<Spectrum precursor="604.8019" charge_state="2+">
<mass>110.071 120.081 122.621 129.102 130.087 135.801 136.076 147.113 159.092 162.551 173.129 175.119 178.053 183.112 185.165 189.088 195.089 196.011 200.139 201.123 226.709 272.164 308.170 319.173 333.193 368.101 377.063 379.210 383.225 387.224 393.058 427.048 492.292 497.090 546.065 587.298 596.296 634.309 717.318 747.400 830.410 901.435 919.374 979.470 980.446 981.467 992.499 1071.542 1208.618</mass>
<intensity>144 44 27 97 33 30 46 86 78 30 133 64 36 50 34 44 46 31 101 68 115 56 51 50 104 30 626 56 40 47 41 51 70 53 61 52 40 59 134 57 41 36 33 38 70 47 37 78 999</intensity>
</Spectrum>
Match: HGLALPEGDGSR, near certain, 99%
Precursor error: -4.4 ppm
Source protein: Poly [ADP-ribose] polymerase tankyrase-1 (TNKS, O95271)
Neutral mass: 1207.589 Da
Stretches of unproven order: P6-D9, G10-S11
Labelled peaks:
110.071,imm. H
175.119,y1
195.089,b2
308.170,b3
319.173,y3
379.210,b4
492.292,b5
596.296,parent-NH3(2+)
717.318,y7
830.410,y8
901.435,y9
1071.542,y11

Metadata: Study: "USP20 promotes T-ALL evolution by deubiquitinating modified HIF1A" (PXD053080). Species: Homo sapiens. Sample conditions: material: cell lysate immunoprecipitate; genotype: USP20-Flag overexpression; treatment: anti-Flag (USP20-Flag) pull-down. The digesting enzyme was trypsin. Spectra from Orbitrap Exploris 480. Fragment peaks have been charge-reduced to 1+ wherever their charge could be determined.